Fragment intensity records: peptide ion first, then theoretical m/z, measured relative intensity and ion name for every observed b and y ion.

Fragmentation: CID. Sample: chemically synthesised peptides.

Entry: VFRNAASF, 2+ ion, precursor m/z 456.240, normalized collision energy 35
[166.086, 0.423] "y1";[247.144, 0.062] "b2";[253.118, 0.690] "y2";[259.148, 0.001] "b4²⁺";
[294.666, 0.001] "b5²⁺";[324.155, 0.057] "y3";[330.185, 0.021] "b6²⁺";[373.701, 0.230] "b7²⁺";
[395.193, 0.007] "y4";[403.245, 0.075] "b3";[406.706, 0.013] "y7²⁺";[509.235, 0.032] "y5";
[517.288, 0.020] "b4";[588.325, 0.141] "b5";[659.362, 1.000] "b6";[665.337, 0.171] "y6";
[746.394, 0.685] "b7";[812.405, 0.033] "y7"

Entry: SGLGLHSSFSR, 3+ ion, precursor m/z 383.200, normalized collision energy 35
[145.061, 0.082] "b2";[175.119, 0.011] "y1";[205.113, 0.002] "y3²⁺";[248.629, 0.001] "y4²⁺";
[258.145, 0.075] "b3";[262.151, 0.009] "y2";[283.158, 0.019] "b6²⁺";[292.145, 0.006] "y5²⁺";
[315.166, 0.016] "b4";[326.674, 0.011] "b7²⁺";[360.675, 0.079] "y6²⁺";[409.219, 0.019] "y3";
[417.217, 0.089] "y7²⁺";[428.250, 0.019] "b5";[445.728, 1.000] "y8²⁺";[487.241, 0.005] "b10²⁺";
[496.251, 0.016] "y4";[502.270, 0.522] "y9²⁺";[530.780, 0.297] "y10²⁺";[565.309, 0.003] "b6";
[583.283, 0.033] "y5";[652.341, 0.002] "b7";[720.342, 0.003] "y6";[739.373, 0.001] "b8";
[890.448, 0.001] "y8"

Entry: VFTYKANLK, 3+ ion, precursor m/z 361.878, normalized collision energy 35
[147.113, 0.006] "y1";[223.142, 0.003] "y4²⁺";[247.144, 0.110] "b2";[260.197, 0.002] "y2";
[287.190, 0.003] "y5²⁺";[320.179, 0.003] "b5²⁺";[348.192, 0.008] "b3";[355.697, 0.225] "b6²⁺";
[368.721, 0.017] "y6²⁺";[374.240, 0.003] "y3";[419.245, 1.000] "y7²⁺";[445.277, 0.015] "y4";
[469.261, 0.037] "b8²⁺";[492.779, 0.242] "y8²⁺";[511.255, 0.001] "b4";[573.372, 0.015] "y5";
[639.350, 0.001] "b5";[710.387, 0.001] "b6";[736.435, 0.002] "y6";[824.430, 0.001] "b7";
[837.483, 0.001] "y7"

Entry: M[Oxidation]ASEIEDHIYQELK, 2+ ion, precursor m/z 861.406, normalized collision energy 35
[260.197, 0.130] "y2";[306.112, 0.049] "b3";[389.239, 0.110] "y3";[435.154, 0.114] "b4";
[465.187, 0.012] "b8²⁺";[517.298, 0.214] "y4";[523.269, 0.010] "y8²⁺";[548.238, 0.148] "b5";
[587.791, 0.026] "y9²⁺";[603.261, 0.044] "b10²⁺";[644.333, 0.280] "y10²⁺";[667.290, 0.122] "b11²⁺";
[677.281, 0.098] "b6";[680.361, 0.884] "y5";[708.854, 0.203] "y11²⁺";[731.811, 0.278] "b12²⁺";
[752.370, 0.985] "y12²⁺";[787.888, 0.126] "y13²⁺";[788.353, 0.240] "b13²⁺";[792.308, 0.167] "b7";
[793.445, 0.489] "y6";[929.367, 0.295] "b8";[930.504, 0.748] "y7";[1042.451, 0.546] "b9";
[1045.531, 0.694] "y8";[1174.574, 1.000] "y9";[1205.514, 0.383] "b10";[1287.658, 0.549] "y10";
[1333.573, 0.198] "b11";[1416.701, 0.164] "y11";[1462.615, 0.396] "b12";[1503.733, 0.168] "y12";
[1574.770, 0.013] "y13";[1575.700, 0.274] "b13"

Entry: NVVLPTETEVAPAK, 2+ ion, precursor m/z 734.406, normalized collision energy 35
[214.119, 0.003] "b2";[218.150, 0.002] "y2";[313.187, 0.017] "b3";[315.203, 0.053] "y3";
[358.203, 0.001] "y7²⁺";[386.240, 0.039] "y4";[422.724, 0.001] "y8²⁺";[426.271, 0.013] "b4";
[473.248, 0.002] "y9²⁺";[485.308, 0.007] "y5";[521.774, 0.096] "y10²⁺";[523.324, 0.001] "b5";
[578.316, 0.128] "y11²⁺";[614.351, 0.012] "y6";[624.372, 0.002] "b6";[627.851, 0.057] "y12²⁺";
[677.385, 0.021] "y13²⁺";[715.398, 0.034] "y7";[753.414, 0.003] "b7";[844.441, 0.012] "y8";
[854.462, 0.001] "b8";[945.489, 0.015] "y9";[983.504, 0.002] "b9";[1042.542, 1.000] "y10";
[1082.573, 0.003] "b10";[1153.610, 0.007] "b11";[1155.626, 0.168] "y11";[1250.663, 0.001] "b12";
[1254.694, 0.040] "y12";[1321.700, 0.001] "b13";[1353.762, 0.001] "y13"